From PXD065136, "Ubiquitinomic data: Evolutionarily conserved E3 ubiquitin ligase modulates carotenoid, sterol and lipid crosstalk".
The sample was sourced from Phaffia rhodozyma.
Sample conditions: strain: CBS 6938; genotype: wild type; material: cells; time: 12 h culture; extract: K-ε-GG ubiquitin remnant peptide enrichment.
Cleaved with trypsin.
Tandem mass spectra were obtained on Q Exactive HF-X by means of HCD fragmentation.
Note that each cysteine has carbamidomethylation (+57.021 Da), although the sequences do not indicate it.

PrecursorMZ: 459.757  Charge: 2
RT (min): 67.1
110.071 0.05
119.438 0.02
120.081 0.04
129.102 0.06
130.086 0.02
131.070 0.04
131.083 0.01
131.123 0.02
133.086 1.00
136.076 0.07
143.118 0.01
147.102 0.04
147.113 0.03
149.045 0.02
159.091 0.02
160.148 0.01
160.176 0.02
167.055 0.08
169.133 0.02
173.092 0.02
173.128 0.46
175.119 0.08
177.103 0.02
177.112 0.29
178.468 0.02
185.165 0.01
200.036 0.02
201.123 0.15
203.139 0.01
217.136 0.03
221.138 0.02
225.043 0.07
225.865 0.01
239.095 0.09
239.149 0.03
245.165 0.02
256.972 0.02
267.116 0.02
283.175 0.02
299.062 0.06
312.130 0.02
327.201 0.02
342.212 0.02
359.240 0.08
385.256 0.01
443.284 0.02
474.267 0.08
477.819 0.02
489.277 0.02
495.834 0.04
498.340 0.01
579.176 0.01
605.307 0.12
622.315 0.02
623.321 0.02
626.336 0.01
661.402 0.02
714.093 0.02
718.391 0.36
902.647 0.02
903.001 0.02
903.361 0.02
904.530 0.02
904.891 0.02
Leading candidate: TVLMDALR [secure, 98%]
Mods: none; Matched intensity: 33%; Protein match: Predicted histone tail methylase containing SET domain (A0A0F7SLG4); Precursor neutral mass: 917.499 Da; Residues whose order the peaks leave open: T1-V2, A6-L7
Labelled peaks: 173.128: a2, 175.119: y1, 201.123: b2, 342.212: y3-NH3, 359.240: y3, 474.267: y4, 605.307: y5, 718.391: y6